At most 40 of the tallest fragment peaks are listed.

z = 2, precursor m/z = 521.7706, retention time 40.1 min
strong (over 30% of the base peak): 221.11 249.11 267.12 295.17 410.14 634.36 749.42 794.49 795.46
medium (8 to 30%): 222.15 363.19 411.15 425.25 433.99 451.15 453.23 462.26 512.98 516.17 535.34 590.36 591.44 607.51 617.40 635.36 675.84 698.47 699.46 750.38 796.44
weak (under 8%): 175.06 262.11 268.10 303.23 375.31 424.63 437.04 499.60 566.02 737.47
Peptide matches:
  TFGFQVTSR (confident)
Modifications: none
Chemical formula: C47H71N13O14
Monoisotopic mass: 1041.5243 Da
Intensity explained: 39%
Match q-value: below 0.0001
Organism: Cutibacterium granulosum
Neutral mass: 1041.527 Da
Identified fragments: 175.06 = y1 +R, 262.11 = y2 +S, 363.19 = y3 +T, 462.26 = y4 +V, 590.36 = y5 +Q, 737.47 = y6 +F, 794.49 = y7 +G, 249.11 = b2 +TF, 453.23 = b4 +GF, 221.11 = a2, 425.25 = a4, 512.98 = precursor-H2O++, 591.44 = y5 iso1, 795.46 = y7 iso1

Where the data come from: Derived from Cutibacterium granulosum DSM 20700. Proteins were subjected to digestion with trypsin. Fragmentation was carried out by CID, with Orbitrap Fusion Lumos as the instrument. Expect fragment mass errors of up to 0.5 m/z.